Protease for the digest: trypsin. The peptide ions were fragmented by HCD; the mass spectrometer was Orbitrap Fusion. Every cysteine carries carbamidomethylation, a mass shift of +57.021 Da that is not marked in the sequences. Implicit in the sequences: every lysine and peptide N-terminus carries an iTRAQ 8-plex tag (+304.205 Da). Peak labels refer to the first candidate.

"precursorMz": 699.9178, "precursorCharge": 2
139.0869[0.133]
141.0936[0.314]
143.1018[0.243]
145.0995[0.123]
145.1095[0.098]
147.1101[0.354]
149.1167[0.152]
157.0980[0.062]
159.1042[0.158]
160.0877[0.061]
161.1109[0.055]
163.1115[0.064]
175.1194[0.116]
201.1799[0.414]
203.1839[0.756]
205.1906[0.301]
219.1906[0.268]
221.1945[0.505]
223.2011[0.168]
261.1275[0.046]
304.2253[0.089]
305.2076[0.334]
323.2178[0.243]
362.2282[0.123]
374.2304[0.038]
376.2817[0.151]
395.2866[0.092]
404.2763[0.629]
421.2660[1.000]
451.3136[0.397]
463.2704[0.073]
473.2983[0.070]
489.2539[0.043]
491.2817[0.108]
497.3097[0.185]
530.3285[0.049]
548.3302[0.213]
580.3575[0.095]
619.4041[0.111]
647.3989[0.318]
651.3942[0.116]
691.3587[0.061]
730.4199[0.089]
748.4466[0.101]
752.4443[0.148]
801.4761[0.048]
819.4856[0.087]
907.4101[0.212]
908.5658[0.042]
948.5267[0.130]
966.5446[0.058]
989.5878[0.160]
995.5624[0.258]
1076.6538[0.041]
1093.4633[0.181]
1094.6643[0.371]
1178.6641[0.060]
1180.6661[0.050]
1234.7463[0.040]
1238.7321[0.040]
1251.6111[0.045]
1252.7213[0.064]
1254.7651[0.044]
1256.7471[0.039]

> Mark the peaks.
376.2817: a1+, 404.2763: b1+, 451.3136: y1+, 473.2983: b2-H2O+, 548.3302: b3+, 580.3575: y2+, 619.4041: a4+, 647.3989: b4+, 651.3942: y3+, 748.4466: b5+, 752.4443: y4+, 801.4761: b6-H2O+, 819.4856: b6+, 948.5267: b7+, 995.5624: y7+

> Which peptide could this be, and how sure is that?
VSGVTAEK [very strong, 99%]